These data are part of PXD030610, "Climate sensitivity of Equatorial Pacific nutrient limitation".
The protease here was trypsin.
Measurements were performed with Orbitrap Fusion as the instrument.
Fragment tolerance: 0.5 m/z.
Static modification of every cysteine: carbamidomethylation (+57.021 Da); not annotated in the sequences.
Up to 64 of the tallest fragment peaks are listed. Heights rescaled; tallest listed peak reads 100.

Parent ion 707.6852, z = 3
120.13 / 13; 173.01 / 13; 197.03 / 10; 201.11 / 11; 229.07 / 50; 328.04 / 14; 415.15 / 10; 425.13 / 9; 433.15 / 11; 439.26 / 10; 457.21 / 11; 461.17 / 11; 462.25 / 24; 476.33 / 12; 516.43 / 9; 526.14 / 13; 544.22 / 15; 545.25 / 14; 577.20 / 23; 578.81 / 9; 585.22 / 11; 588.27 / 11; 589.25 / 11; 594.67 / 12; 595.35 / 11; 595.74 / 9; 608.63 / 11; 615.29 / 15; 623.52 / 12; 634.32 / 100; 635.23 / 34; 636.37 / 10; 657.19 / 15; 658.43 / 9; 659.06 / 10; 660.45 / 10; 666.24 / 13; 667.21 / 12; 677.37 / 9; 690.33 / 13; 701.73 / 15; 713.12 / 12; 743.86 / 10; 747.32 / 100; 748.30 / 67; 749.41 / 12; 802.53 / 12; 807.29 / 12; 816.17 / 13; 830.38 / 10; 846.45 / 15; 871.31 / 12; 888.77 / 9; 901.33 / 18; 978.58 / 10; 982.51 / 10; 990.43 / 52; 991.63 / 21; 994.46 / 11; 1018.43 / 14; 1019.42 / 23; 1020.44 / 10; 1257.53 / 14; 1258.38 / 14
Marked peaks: 747.32 = y7+, 634.32 = y6+, 990.43 = y10+, 229.07 = b2+, 635.23 = y6+ isotope, 462.25 = y4+, 577.20 = y5+, 991.63 = y10+ isotope, 701.73 = prec-H2O+++, 544.22 = b5+, 846.45 = y8+, 1257.53 = b12-H2O+, 1018.43 = b9+, 1258.38 = b12-H2O+ isotope, 328.04 = b3+, 120.13 = imm F, 871.31 = b8+, 594.67 = b11++, 201.11 = a2+, 457.21 = b4+, 439.26 = b4-H2O+, 830.38 = b16++
ID: VEVESPDDFLGSVIGDLSSR, high
Mods: none
Bonds covered: 13 of 19
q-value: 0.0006